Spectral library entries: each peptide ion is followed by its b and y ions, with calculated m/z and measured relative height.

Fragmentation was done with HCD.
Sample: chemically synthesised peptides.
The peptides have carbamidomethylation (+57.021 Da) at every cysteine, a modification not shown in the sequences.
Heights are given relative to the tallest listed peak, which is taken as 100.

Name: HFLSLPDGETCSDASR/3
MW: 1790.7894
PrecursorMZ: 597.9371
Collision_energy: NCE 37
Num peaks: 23
175.119 32 y1
262.151 15 y2
285.135 99 b2
333.188 86 y3
348.142 7 y6^2+
348.197 9 b6^2+
398.219 36 b3
398.666 3 y7^2+
448.215 37 y4
485.251 47 b4
535.247 100 y5
549.267 2 b10^2+
597.738 4 y11^2+
598.335 64 b5
695.278 89 y6
796.325 80 y7
810.414 6 b7
867.436 12 b8
925.368 8 y8
982.389 25 y9
996.479 7 b9
1097.416 20 y10
1194.469 3 y11

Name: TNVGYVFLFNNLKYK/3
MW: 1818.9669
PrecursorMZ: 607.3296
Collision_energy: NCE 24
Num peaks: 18
147.113 1 y1
216.098 49 b2
310.176 4 y2
315.166 10 b3
372.188 1 b4
438.271 2 y3
463.758 2 y7^2+
520.300 3 y8^2+
593.835 17 y9^2+
643.369 28 y10^2+
724.900 23 y11^2+
753.411 100 y12^2+
779.441 4 y6
802.945 75 y13^2+
859.967 11 y14^2+
926.509 8 y7
1039.594 4 y8
1186.662 4 y9

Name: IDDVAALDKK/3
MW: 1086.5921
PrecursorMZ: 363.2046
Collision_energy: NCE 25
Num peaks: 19
138.108 4 y2^2+
147.113 8 y1
229.118 13 b2
252.163 5 y4^2+
275.208 37 y2
287.682 6 y5^2+
323.200 7 y6^2+
344.145 12 b3
372.734 23 y7^2+
390.235 18 y3
430.248 23 y8^2+
443.214 6 b4
487.761 100 y9^2+
503.319 25 y4
514.251 5 b5
574.356 46 y5
585.288 4 b6
645.393 79 y6
744.461 12 y7

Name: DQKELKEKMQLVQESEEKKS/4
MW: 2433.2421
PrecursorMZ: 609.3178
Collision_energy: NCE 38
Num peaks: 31
106.050 55 y1
234.145 98 y2
244.093 100 b2
310.666 7 y5^2+
354.182 46 y6^2+
362.240 69 y3
372.188 22 b3
418.703 6 y7^2+
457.915 12 b11^3+
482.733 21 y8^2+
491.282 59 y4
500.277 25 b8^2+
501.230 66 b4
532.267 14 y9^2+
565.797 14 b9^2+
588.809 8 y10^2+
614.314 35 b5
620.325 56 y5
629.827 58 b10^2+
645.347 17 y16^3+
686.369 75 b11^2+
707.357 94 y6
731.059 9 y18^3+
735.903 39 b12^2+
742.409 21 b6
782.406 8 y13^2+
836.400 70 y7
846.927 9 y14^2+
964.458 40 y8
999.547 8 b8
1063.527 10 y9

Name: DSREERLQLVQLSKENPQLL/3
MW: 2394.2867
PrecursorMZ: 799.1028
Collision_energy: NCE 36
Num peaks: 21
132.102 10 y1
203.066 2 b2
245.186 11 y2
359.167 11 b3
387.180 6 b6^2+
443.723 3 b7^2+
470.297 30 y4
488.210 8 b4
507.752 11 b8^2+
564.294 15 b9^2+
584.340 4 y5
613.828 29 b10^2+
617.253 10 b5
677.857 68 b11^2+
734.399 70 b12^2+
777.915 82 b13^2+
841.963 61 b14^2+
906.484 80 b15^2+
963.506 100 b16^2+
1012.032 4 b17^2+
1076.061 7 b18^2+

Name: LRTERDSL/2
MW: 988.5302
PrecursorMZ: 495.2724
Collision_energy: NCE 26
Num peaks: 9
132.102 4 y1
219.134 3 y2
328.696 4 b5^2+
386.209 37 b6^2+
429.725 5 b7^2+
438.730 100 y7^2+
490.262 5 y4
500.283 6 b4
720.352 5 y6

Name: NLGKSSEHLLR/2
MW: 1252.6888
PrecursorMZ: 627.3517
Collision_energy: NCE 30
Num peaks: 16
175.119 21 y1
228.134 32 b2
285.156 5 b3
288.203 4 y2
401.287 4 y3
485.277 17 y8^2+
500.283 4 b5
513.788 82 y9^2+
538.346 13 y4
570.330 41 y10^2+
667.389 5 y5
754.421 24 y6
841.453 100 y7
969.548 20 y8
1026.569 84 y9
1079.584 5 b10

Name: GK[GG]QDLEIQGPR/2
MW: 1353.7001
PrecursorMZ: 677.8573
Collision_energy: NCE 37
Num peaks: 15
175.119 5 y1
272.172 7 y2
300.167 16 b2
329.193 28 y3
393.193 2 b6^2+
428.225 8 b3
457.252 23 y4
543.252 2 b4
570.336 38 y5
656.336 2 b5
699.378 39 y6
785.379 2 b6
812.462 60 y7
927.489 75 y8
1055.548 100 y9